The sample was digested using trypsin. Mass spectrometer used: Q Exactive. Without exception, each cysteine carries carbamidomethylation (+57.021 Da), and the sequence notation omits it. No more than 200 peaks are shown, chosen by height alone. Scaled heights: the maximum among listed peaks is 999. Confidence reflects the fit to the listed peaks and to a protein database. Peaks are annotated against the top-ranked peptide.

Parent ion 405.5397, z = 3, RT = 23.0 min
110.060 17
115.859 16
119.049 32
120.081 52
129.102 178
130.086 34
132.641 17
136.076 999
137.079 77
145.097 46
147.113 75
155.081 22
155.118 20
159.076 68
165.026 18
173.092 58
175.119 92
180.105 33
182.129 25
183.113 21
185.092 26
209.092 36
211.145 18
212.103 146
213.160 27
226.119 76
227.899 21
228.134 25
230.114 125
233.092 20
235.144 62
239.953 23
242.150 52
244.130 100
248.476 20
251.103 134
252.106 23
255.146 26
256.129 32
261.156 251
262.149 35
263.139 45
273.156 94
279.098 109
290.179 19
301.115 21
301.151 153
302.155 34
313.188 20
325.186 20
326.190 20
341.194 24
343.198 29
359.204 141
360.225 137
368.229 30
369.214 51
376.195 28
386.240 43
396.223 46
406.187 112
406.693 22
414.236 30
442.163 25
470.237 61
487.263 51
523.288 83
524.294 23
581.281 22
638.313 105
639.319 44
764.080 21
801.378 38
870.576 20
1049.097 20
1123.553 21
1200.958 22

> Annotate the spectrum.
147.113 = y1, 261.156 = y2, 360.225 = y3, 523.288 = y4, 262.149 = y4²⁺, 638.313 = y5, 801.378 = y6, 173.092 = b2, 230.114 = b3, 301.151 = b4, 414.236 = b5, 129.102 = y1-H2O, 130.086 = y1-NH3, 244.130 = y2-NH3, 343.198 = y3-NH3, 155.081 = b2-H2O, 212.103 = b3-H2O, 396.223 = b5-H2O, 145.097 = a2, 273.156 = a4, 386.240 = a5, 159.076 = int(TG), 235.144 = int(YV-CO), 242.150 = int(GAL), 251.103 = int(YD-CO), 263.139 = int(YV), 279.098 = int(YD), 442.163 = int(YDY), 136.076 = imm(Y), 137.079 = imm(Y) iso1, 252.106 = int(YD-CO) iso1, 302.155 = b4 iso1, 524.294 = y4 iso1, 639.319 = y5 iso1

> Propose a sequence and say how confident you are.
ATGALYDYVNK (prob. 99%)

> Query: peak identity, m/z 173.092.
The annotation at m/z 173.092 is b2, which stands for the first 2 residues (AT), charge 1+.

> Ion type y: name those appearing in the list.
y1, y2, y3, y4, y5 and y6.

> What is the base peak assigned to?
The signal at m/z 136.076 is annotated imm(Y): the immonium ion of tyrosine.

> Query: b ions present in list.
b2, b3, b4 and b5.